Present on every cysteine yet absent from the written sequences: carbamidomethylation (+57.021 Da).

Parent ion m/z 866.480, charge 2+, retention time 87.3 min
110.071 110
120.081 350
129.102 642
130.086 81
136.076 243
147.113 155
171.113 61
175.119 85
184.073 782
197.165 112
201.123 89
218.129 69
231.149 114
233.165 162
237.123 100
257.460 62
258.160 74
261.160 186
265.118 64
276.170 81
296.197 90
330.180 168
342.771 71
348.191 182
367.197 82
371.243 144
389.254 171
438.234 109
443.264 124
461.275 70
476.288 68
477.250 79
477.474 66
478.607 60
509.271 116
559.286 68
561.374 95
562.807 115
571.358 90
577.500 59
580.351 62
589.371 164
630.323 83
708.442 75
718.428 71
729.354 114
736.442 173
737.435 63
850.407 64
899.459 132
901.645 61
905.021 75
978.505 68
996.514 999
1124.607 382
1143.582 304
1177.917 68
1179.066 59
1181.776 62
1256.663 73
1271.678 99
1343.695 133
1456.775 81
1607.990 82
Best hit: KFLSLFPGLGYAAGYK
Certainty: 99%
PTMs: none | Chemical formula: C86H126N18O20 | Calculated mass: 1730.9396 Da | Share of listed intensity explained: 63% | Residues whose order the peaks leave open: K1-F2, G8-L9, G10-Y11, G14-Y15
Ion assignments:
  147.11 y(1)
  367.20 y(3)
  438.23 y(4)
  509.27 y(5)
  729.35 y(7)
  899.46 y(9)
  996.51 y(10)
  1143.58 y(11)
  1256.66 y(12)
  1343.70 y(13)
  1456.78 y(14)
  276.17 b(2)
  389.25 b(3)
  476.29 b(4)
  589.37 b(5)
  736.44 b(6)
  129.10 y(1)-H2O
  130.09 y(1)-NH3
  258.16 b(2)-H2O
  371.24 b(3)-H2O
  571.36 b(5)-H2O
  718.43 b(6)-H2O
  561.37 a(5)
  708.44 a(6)
  171.11 GL internal
  201.12 LS internal
  233.17 FL-CO internal
  261.16 FL internal
  330.18 FLS-H2O internal
  348.19 FLS internal
  461.28 FLSL internal
  559.29 PGLGYA internal
  120.08 imm(F)
  136.08 imm(Y)

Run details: Material from Phaffia rhodozyma was analysed. Sample conditions: strain: CBS 6938; genotype: wild type; material: cells; time: 12 h culture; extract: K-ε-GG ubiquitin remnant peptide enrichment. The proteins were cleaved with trypsin. Peptides were fragmented with HCD and the spectra were recorded on Q Exactive HF-X.